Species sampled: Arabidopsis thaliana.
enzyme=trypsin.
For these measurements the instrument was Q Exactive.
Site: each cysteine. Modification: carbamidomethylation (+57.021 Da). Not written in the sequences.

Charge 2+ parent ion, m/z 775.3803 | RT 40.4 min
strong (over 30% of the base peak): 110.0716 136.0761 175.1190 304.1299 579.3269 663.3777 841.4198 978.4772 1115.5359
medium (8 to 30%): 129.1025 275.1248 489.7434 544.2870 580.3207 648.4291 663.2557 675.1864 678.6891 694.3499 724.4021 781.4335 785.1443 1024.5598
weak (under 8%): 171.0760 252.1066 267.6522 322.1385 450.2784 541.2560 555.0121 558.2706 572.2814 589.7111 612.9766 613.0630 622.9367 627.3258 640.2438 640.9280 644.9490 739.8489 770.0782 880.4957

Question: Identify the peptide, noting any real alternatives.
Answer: ASYLHHFDEFKR
Chance of being right: 0.99

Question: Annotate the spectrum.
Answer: Imm-H 110.0716 | Imm-Y 136.0761 | y1+ 175.1190 | int. HH 275.1248 | b3-H2O+ 304.1299 | b3+ 322.1385 | y3+ 450.2784 | y7++ 489.7434 | a5+ 544.2870 | y8++ 558.2706 | b5+ 572.2814 | y4+ 579.3269 | y5+ 694.3499 | y6+ 841.4198 | y7+ 978.4772 | y8+ 1115.5359